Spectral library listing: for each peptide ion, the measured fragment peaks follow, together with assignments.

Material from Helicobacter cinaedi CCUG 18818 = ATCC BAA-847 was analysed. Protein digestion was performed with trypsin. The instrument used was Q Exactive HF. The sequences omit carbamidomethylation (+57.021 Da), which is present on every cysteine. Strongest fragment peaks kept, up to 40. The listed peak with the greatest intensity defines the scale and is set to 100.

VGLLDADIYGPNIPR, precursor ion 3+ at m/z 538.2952
119.05;8.3
120.08;4.9
127.09;8.0
129.10;7.0 "a2"
136.08;100.0 "immonium Y"
175.12;8.9 "y1"
201.12;6.6 "int(LD-28)"
212.10;11.0 "int(PN)"
215.17;5.6
225.16;5.9
229.12;4.8 "int(LD)"
255.14;14.6 "y2-17"
269.13;7.3 "int(GPN)"
270.18;16.6 "b3"
272.17;28.5 "y2"
290.17;6.7 "y5-17^2"
298.68;31.2 "y5^2"
300.15;6.0 "int(LDA)"
302.10;10.7 "int(DAD)"
304.01;9.1
338.24;5.2
354.21;6.5
355.27;7.3 "a4"
382.21;6.5 "int(GPNI)"
383.27;5.5 "b4"
385.26;10.2 "y3"
399.22;7.4 "int(GLLD)"
415.18;17.0 "int(LDAD)"
482.27;9.4 "y4-17"
498.29;6.4 "b5"
499.30;34.2 "y4"
510.26;5.8
571.27;6.6
585.28;5.1
596.35;54.6 "y5"
636.34;6.2 "y6-17"
653.37;98.5 "y6"
684.35;24.4 "b7"
797.44;9.0 "b8"
816.44;51.4 "y7"
P(correct): 0.99

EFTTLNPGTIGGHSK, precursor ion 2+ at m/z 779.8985
110.07;7.7 "immonium H"
120.08;5.3 "immonium F"
129.10;7.7 "y1-18"
143.12;6.6
185.09;8.3
187.14;4.5
231.11;8.0
249.12;20.8 "a2"
259.11;7.6 "b2-18"
277.12;11.1 "b2"
298.18;5.1
342.14;6.3
360.16;11.8 "b3-18"
371.20;6.9 "y3"
388.16;8.6
394.20;5.9
425.18;15.1
427.23;5.3 "y9^2"
428.23;5.8 "y4"
443.19;22.7
461.20;14.5 "b4-18"
485.25;19.0 "y5"
556.28;6.8
574.29;4.5 "b5-18"
592.32;5.1
598.33;7.8 "y6"
620.32;8.5
699.38;5.4 "y7"
707.35;4.8
725.36;5.0
756.40;12.1 "y8"
787.40;14.7
835.44;16.1 "y9-18"
853.45;100.0 "y9"
949.49;6.0 "y10-18"
950.48;7.2
967.50;33.0 "y10"
1080.58;11.0 "y11"
1181.63;7.3 "y12"
1282.68;6.0 "y13"
P(correct): 0.99

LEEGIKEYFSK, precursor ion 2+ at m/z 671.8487
102.06;10.2 "immonium E"
110.07;13.0
120.08;46.6 "immonium F"
129.10;72.4 "y1-18"
130.09;25.3 "y1-17"
136.08;22.3 "immonium Y"
147.11;40.8 "y1"
175.12;14.7
215.14;100.0 "a2"
216.13;17.3 "y2-18"
234.14;53.6 "y2"
243.13;75.2 "b2"
244.17;10.8
258.14;9.6 "int(KE)"
304.02;10.6
319.16;11.1
381.21;19.6 "y3"
401.21;9.5 "y6^2"
429.20;16.6 "b4"
486.26;12.3 "y8^2"
514.29;10.6
539.28;12.0
541.78;31.6 "y9-18^2"
544.28;29.5 "y4"
550.79;25.4 "y9^2"
556.37;35.1
568.28;15.4 "int(KEYF)"
606.30;23.2 "y10-18^2"
615.31;25.4 "y10^2"
655.31;18.0 "y5-18"
720.36;13.4
801.41;55.6 "y6"
867.43;10.8
902.48;16.7
903.48;19.6
962.48;10.3 "b8"
971.52;40.5 "y8"
1082.55;19.2 "y9-18"
1100.56;47.4 "y9"
1229.61;11.9 "y10"
P(correct): 0.99

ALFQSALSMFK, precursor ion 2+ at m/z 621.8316
101.07;6.0 "immonium Q"
110.07;7.4
120.08;100.0 "immonium F"
129.10;22.6 "y1-18"
130.09;10.8 "y1-17"
136.08;21.1
147.11;15.2 "y1"
157.13;31.8 "a2"
165.10;12.7
183.15;12.6
185.13;17.3 "b2"
185.16;9.3
197.13;6.3
199.18;10.1
201.12;12.2 "int(LS)"
215.14;9.1
226.08;6.5
227.18;9.1
230.15;17.9
233.17;8.1
235.12;18.6
276.14;12.8 "int(FQ)"
283.14;10.4
294.18;7.6 "y2"
304.01;38.4
328.16;6.4
369.18;7.8
425.22;8.2 "y3"
460.31;7.1
512.25;18.6 "y4"
525.31;6.5
781.46;7.8
783.40;37.3 "y7"
805.42;13.4
854.54;7.7
894.44;6.9 "y8-17"
911.46;7.0 "y8"
927.54;14.1
1058.53;8.4 "y9"
1059.53;10.1 "y9 iso1"
P(correct): 0.99